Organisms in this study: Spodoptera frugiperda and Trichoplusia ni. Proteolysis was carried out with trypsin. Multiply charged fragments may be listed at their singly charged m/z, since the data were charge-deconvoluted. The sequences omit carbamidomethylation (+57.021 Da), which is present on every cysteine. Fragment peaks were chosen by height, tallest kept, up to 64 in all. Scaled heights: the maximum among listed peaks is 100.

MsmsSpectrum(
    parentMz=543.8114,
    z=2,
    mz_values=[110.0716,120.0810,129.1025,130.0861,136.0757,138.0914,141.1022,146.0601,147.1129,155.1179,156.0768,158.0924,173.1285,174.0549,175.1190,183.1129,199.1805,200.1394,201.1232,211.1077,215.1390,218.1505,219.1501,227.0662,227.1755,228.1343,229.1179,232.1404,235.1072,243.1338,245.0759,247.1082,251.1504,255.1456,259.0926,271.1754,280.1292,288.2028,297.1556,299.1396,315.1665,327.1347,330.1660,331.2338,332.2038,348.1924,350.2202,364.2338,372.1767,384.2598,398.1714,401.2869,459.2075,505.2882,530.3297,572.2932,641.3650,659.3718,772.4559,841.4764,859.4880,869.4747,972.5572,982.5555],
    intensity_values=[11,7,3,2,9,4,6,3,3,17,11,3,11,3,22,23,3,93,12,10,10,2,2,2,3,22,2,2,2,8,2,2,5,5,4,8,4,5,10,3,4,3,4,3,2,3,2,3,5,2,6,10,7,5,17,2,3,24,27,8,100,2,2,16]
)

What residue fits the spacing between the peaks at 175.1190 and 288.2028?
The step is 113.0838; leucine or isoleucine (L/I) has residue mass 113.0841 and matches it.

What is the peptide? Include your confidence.
NLSLEEIIR [0.99]

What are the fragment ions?
175.1190 y1, 288.2028 y2, 401.2869 y3, 530.3297 y4, 659.3718 y5, 772.4559 y6, 859.4880 y7, 228.1343 b2, 315.1665 b3, 158.0924 y1-NH3, 271.1754 y2-NH3, 384.2598 y3-NH3, 641.3650 y5-H2O, 841.4764 y7-H2O, 211.1077 b2-NH3, 297.1556 b3-H2O, 200.1394 a2, 173.1285 int(LS-CO), 183.1129 int(LS-H2O), 199.1805 int(II-CO), 201.1232 int(LS), 215.1390 int(LE-CO), 227.1755 int(II), 243.1338 int(LE), 259.0926 int(EE), 330.1660 int(SLE), 372.1767 int(LEE), 459.2075 int(SLEE)

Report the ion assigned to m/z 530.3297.
The signal at m/z 530.3297 is annotated y4: the last 4 residues (EIIR), charge 1+.

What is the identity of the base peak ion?
m/z: 859.4880 | Ion: y7 | Description: the last 7 residues (SLEEIIR), charge 1+

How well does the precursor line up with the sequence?
The deviation from the calculated m/z of 543.8113 is +0.2 ppm.